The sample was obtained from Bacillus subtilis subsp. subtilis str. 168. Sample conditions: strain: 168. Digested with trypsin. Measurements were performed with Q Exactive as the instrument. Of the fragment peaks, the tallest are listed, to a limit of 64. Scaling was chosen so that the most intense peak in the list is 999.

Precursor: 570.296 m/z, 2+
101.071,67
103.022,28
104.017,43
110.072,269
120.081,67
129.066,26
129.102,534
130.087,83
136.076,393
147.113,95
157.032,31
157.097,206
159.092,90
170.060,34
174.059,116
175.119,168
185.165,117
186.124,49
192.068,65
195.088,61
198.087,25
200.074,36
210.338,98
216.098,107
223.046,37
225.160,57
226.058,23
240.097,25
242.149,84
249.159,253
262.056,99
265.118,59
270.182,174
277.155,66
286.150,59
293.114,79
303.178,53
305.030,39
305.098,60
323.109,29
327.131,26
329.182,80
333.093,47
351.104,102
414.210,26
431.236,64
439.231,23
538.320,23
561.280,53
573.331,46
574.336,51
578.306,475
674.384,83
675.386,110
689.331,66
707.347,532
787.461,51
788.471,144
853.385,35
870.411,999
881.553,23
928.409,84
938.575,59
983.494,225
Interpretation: GVIYEFQQR, 99%
Modifications: none
Formula: C52H78N14O15
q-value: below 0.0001
Protein: Galactokinase (galK, P39574)
Protein positions: 97-105
Residues whose order the peaks leave open: G1-V2
Peak labels:
175.119	y1+
303.178	y2+
431.236	y3+
578.306	y4+
707.347	y5+
870.411	y6+
983.494	y7+
157.097	b2+
270.182	b3+
286.150	y2-NH3+
414.210	y3-NH3+
689.331	y5-H2O+
853.385	y6-NH3+
129.102	a2+
249.159	internal-IY-CO
265.118	internal-YE-CO
277.155	internal-IY
293.114	internal-YE
101.071	immonium Q
120.081	immonium F
136.076	immonium Y